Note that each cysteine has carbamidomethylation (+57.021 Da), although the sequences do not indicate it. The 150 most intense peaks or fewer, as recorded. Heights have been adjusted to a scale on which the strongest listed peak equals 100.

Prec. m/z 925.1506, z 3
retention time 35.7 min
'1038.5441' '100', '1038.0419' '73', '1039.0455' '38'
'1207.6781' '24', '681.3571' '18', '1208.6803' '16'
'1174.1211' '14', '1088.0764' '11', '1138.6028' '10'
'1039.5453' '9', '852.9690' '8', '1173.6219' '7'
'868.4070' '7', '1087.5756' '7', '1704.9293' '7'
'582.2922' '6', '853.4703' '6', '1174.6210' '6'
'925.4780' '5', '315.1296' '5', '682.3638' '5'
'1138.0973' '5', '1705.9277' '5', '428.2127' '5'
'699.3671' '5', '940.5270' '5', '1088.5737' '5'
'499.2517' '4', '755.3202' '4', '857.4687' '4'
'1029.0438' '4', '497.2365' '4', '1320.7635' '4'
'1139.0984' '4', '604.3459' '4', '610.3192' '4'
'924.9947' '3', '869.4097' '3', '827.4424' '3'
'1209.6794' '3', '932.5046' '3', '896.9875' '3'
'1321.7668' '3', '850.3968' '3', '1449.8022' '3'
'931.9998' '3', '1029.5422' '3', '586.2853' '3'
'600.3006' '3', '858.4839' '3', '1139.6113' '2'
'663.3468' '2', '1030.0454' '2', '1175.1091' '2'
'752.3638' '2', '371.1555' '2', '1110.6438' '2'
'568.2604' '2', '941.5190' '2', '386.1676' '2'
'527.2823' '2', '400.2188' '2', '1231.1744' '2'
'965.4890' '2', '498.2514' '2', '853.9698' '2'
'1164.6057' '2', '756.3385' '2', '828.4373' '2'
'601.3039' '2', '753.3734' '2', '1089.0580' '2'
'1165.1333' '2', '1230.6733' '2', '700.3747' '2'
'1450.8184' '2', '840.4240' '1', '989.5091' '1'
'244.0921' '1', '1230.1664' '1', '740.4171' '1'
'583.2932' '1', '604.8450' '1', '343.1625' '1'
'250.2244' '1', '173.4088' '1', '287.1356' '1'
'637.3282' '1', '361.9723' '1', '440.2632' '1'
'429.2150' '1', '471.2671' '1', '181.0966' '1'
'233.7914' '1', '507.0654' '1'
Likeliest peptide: GAN[Deamidated]AIATVPDASPSAELPGIISATQHGVK
Certainty: 95%
Modified residues: deamidation on N3
Chemical formula: C120H197N33O42
Monoisotopic mass: 2772.4294 Da
Error: +0.2 ppm
Backbone bonds with an ion: 17 of 28
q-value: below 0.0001
Protein: Periplasmic binding protein domain-containing protein (FEAC_28220, A0A0D8FQN3)
Location: 127-155
Measured neutral mass: 2772.430 Da
Residues whose order the peaks leave open: G1-N3, A11-S12, P13-A15, G19-I20, A23-Q25, H26-K29
Fragment assignments:
y21++ iso1 1038.5441
y21++ 1038.0419
y21++ iso2 1039.0455
y12 1207.6781
b8-H2O 681.3571
y12 iso1 1208.6803
y24++ iso1 1174.1211
y22++ iso1 1088.0764
y23++ iso1 1138.6028
y21++ iso3 1039.5453
y17++ 852.9690
y24++ 1173.6219
y22++ 1087.5756
y17 1704.9293
b7-H2O 582.2922
y17++ iso1 853.4703
y24++ iso2 1174.6210
b4 315.1296
b8-H2O iso1 682.3638
y23++ 1138.0973
y17 iso1 1705.9277
b5 428.2127
b8 699.3671
y9 940.5270
y22++ iso2 1088.5737
b6 499.2517
y21-H2O++ 1029.0438
y13 1320.7635
y23++ iso2 1139.0984
y12++ 604.3459
y8 827.4424
y12 iso2 1209.6794
y19++ iso1 932.5046
y13 iso1 1321.7668
y14 1449.8022
y19++ 931.9998
y21-H2O++ iso1 1029.5422
b7 600.3006
y21-H2O++ iso2 1030.0454
internal PDAS 371.1555
y11 1110.6438
a5 400.2188
y25++ iso2 1231.1744
y17++ iso2 853.9698
y24-H2O++ 1164.6057
b7 iso1 601.3039
y25++ iso1 1230.6733
b8 iso1 700.3747
y20++ 989.5091
b3 244.0921
y25++ 1230.1664
y7 740.4171
b7-H2O iso1 583.2932
y12++ iso1 604.8450
internal ASPS 343.1625
a4 287.1356
y4 440.2632
b5 iso1 429.2150

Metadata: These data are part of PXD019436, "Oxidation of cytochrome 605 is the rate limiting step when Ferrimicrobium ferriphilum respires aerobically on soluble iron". organism=Ferrimicrobium acidiphilum DSM 19497. The proteins had been digested by trypsin. Instrument: Orbitrap Fusion, HCD.